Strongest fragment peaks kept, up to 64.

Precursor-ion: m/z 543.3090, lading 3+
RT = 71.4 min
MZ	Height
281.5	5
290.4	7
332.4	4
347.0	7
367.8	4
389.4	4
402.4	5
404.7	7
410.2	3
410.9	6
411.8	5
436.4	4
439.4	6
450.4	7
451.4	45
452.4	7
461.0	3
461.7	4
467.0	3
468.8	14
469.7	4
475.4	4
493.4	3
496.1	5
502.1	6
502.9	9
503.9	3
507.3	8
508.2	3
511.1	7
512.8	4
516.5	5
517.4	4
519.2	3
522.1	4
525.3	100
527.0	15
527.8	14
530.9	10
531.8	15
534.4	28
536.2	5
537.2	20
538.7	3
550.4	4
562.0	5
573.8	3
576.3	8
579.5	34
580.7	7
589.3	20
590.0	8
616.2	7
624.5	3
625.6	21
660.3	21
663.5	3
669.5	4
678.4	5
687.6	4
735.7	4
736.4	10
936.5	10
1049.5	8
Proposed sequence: [TMTpro]-MWGEQLQK[TMTpro]
Confidence: firm, 99%
Calculated monoisotopic mass: 1626.9049 Da | Error: +0.2 ppm | Bonds covered: 6 of 7 | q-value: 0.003 | Taxon: Homo sapiens | Neutral mass: 1626.905 Da | Order not shown by the fragments: W2-G3
What each peak is: y4++ 410.9; b1 436.4; y1 451.4; y1 isotope 452.4; b5++ 468.8; y5++ 475.4; b6++ 525.3; y2 579.5; b7++ 589.3; b5 936.5; b6 1049.5

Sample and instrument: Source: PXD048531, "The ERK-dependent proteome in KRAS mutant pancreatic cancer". Sampled organism(s): Homo sapiens. Recorded for this sample: material: cultured cells; health: pancreatic ductal adenocarcinoma (KRAS mutant); extract: total peptides (global proteome); multiplexed conditions: SCH772984 1 uM vs vehicle (DMSO), 1 h and 24 h; fraction: 15. Digested with trypsin. Tandem mass spectra were obtained on Orbitrap Fusion Lumos by means of CID fragmentation. MS2 resolution: low (0.5 m/z tolerance).